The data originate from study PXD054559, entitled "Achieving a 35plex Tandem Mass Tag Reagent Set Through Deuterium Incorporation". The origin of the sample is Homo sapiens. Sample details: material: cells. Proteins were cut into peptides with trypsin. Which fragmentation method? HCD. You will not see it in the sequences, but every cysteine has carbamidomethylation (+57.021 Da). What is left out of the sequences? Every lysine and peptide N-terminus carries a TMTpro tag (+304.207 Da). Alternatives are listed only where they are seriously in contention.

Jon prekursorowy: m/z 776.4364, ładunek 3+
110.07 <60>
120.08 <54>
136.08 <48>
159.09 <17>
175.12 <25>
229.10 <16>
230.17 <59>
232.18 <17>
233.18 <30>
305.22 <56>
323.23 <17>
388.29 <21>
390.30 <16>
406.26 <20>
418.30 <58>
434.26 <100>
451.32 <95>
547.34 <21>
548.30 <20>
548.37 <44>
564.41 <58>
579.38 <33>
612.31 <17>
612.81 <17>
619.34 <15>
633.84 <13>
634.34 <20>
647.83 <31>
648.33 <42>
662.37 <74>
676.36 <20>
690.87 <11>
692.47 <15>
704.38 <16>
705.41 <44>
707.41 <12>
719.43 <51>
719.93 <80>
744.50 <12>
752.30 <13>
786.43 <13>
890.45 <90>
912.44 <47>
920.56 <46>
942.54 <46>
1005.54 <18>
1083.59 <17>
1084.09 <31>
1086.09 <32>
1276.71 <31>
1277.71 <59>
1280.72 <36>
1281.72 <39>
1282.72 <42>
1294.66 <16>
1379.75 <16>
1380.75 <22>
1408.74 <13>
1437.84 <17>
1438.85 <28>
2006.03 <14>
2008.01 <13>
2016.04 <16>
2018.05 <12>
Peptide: unknown
Measured neutral mass: 2326.287 Da